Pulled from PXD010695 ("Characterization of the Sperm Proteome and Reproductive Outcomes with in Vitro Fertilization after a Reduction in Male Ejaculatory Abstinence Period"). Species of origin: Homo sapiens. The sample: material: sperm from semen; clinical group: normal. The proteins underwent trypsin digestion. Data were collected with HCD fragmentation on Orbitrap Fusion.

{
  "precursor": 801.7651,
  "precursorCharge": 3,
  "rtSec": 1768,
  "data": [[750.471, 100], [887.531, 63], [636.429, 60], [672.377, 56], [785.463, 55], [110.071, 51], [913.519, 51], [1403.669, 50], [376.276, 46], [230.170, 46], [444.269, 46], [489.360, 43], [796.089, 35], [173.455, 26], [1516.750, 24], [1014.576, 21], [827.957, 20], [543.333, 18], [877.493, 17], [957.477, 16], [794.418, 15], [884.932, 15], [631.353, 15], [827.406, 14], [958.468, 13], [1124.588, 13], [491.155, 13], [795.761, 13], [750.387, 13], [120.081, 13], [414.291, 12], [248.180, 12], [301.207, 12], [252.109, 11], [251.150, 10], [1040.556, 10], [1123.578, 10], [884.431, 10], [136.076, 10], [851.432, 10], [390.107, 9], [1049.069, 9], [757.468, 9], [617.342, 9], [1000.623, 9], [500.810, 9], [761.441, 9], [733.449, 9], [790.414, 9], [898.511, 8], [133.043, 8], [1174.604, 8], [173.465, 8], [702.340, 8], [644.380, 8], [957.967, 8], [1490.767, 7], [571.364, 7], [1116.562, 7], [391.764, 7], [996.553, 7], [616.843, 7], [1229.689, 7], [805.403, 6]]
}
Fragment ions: immonium H at 110.071, immonium F at 120.081, immonium C(cam) at 133.043, cleaved tag at 230.170, int. IH at 251.150, int. HN at 252.109, b1 at 301.207, y1 at 376.276, int. C[Carbamidomethyl]ND at 390.107, b2 at 414.291, y5++ at 444.269, y2 at 489.360, int. TC[Carbamidomethyl]ND at 491.155, y6++ at 500.810, b3 at 543.333, y3 at 636.429, a4 at 644.380, b4 at 672.377, y4-NH3 at 733.449, y4 at 750.471, a5 at 757.468, b5 at 785.463, precursor-H2O+++ at 795.761, precursor-NH3+++ at 796.089, b12++ at 827.406, b13++ at 884.431, b13++ iso1 at 884.932, y5 at 887.531, b6 at 913.519, b14++ at 957.967, b14++ iso1 at 958.468, b7-H2O at 996.553, y6 at 1000.623, b7 at 1014.576, b8 at 1174.604, y8 at 1229.689, b10 at 1403.669, y10 at 1490.767, b11 at 1516.750
Candidate sequences: {"[TMT6plex]-ALEEIQTC[Carbamidomethyl]NDIHNFLK[TMT6plex]": "secure, 99%"}
PTMs: a TMT 6/10/11-plex tag on the N-terminus, carbamidomethylation on C8 and a TMT 6/10/11-plex tag on K16
Chemical formula: C100[13C]8H173N25[15N]2O32S
Bonds covered: 14 of 15